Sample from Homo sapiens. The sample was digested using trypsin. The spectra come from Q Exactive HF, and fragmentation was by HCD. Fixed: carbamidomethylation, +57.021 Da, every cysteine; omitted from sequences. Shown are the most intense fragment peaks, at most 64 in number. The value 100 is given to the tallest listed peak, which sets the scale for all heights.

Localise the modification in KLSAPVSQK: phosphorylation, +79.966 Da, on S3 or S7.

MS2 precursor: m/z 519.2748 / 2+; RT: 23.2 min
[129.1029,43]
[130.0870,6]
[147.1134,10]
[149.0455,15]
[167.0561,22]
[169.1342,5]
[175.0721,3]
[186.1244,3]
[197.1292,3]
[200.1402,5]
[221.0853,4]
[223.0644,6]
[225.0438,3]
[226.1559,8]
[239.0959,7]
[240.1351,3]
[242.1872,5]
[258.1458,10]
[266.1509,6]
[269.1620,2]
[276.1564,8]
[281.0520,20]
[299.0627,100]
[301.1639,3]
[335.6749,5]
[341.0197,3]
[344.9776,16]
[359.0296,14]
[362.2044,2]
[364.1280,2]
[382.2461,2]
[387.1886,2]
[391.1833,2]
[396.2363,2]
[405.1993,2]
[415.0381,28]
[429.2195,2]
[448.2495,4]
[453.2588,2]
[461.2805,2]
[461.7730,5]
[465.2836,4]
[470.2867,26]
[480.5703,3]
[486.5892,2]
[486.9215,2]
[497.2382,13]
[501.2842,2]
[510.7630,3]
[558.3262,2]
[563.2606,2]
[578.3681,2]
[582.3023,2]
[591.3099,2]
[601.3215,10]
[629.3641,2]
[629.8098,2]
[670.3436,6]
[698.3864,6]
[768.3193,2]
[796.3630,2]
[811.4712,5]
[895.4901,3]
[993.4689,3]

S3 is the modified position, so the peptide reads KLS[Phospho]APVSQK. Putting the modification on S3 matches y3 at 362.2044, y5 at 558.3262 and y6 at 629.3641; putting it on S7 does not.

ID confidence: 99%
Peak labels: 129.10 (y1-H2O); 470.29 (prec-H3PO4++); 147.11 (y1); 258.15 (y2-NH3); 698.39 (y7-H3PO4); 130.09 (y1-NH3); 811.47 (y8-H3PO4); 242.19 (b2); 510.76 (prec-NH3++); 558.33 (y5); 629.36 (y6); 362.20 (y3); 796.36 (y7); 578.37 (b6-H3PO4); 382.25 (b4-H3PO4)